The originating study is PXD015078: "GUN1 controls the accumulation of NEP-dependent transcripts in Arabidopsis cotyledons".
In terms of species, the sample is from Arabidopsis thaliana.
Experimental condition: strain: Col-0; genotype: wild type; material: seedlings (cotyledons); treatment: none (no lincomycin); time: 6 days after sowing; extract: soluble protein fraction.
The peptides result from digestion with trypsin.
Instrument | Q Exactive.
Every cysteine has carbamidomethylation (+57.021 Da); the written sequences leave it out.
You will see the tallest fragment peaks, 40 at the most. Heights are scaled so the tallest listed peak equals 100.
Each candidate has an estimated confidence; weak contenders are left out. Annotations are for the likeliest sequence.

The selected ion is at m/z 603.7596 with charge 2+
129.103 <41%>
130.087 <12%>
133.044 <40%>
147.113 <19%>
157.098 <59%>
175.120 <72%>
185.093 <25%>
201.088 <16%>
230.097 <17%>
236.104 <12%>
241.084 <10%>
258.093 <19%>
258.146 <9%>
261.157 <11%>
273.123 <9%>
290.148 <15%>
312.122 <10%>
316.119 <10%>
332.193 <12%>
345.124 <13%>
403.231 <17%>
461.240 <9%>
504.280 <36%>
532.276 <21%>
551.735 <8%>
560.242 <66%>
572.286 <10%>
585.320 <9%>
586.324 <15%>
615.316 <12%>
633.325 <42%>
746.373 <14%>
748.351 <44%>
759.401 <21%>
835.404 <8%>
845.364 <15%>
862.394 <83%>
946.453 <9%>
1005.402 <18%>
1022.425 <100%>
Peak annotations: y8 = 1022.425 | y7 = 862.394 | y1 = 175.120 | y9^2+ = 560.242 | a2 = 157.098 | y6 = 748.351 | y5 = 633.325 | imm C(cam) = 133.044 | y4 = 504.280 | b2 = 185.093 | int PC = 258.093 | y8-NH3 = 1005.402 | y3 = 403.231 | int PC-CO = 230.097 | y7-NH3 = 845.364 | y2 = 290.148 | b3 = 345.124 | y5-H2O = 615.316 | y2-NH3 = 273.123 | y9-NH3^2+ = 551.735
Interpretation: SPCNDETLDR
How sure: secure, 99%
PTMs: only the fixed ones
Calculated monoisotopic mass: 1205.4983 Da
Precursor mass error: +5.3 ppm
Backbone bonds with an ion: 9 of 9
Stretches of unproven order: none